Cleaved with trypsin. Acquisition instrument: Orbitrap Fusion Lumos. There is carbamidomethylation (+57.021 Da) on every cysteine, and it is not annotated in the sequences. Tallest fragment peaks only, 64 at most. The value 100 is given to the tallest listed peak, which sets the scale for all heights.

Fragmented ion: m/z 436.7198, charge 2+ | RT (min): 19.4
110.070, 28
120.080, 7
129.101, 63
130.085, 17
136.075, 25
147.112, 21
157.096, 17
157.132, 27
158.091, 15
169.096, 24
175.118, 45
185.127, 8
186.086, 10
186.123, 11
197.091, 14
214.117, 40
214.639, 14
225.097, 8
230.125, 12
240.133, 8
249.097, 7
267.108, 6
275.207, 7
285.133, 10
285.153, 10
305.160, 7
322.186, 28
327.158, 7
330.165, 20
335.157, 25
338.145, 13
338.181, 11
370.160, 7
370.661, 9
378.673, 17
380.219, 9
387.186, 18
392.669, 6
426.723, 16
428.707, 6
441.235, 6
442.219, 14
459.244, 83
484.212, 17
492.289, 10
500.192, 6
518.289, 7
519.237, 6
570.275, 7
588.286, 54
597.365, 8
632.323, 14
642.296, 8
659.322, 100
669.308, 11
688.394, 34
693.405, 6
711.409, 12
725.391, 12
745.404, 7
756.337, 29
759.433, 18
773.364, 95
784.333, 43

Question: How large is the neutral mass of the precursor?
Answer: 871.425 Da [(m/z − 1.00728) × 2].

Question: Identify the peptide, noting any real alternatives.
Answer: VNAEHFR
Est. probability: 99%

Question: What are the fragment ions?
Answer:
- Imm-H, 110.070
- Imm-F, 120.080
- y1-NH3, 158.091
- y1, 175.118
- internal NA, 186.086
- a2, 186.123
- b2-NH3, 197.091
- b2, 214.117
- internal EH-H2O, 249.097
- internal EH, 267.108
- internal HF, 285.133
- b3, 285.153
- y2-NH3, 305.160
- y2, 322.186
- y5^2, 330.165
- internal AEH, 338.145
- y6-NH3^2, 378.673
- y6^2, 387.186
- y3-H2O, 441.235
- y3-NH3, 442.219
- y3, 459.244
- y4-H2O, 570.275
- y4, 588.286
- y5-NH3, 642.296
- y5, 659.322
- y6-NH3, 756.337
- y6, 773.364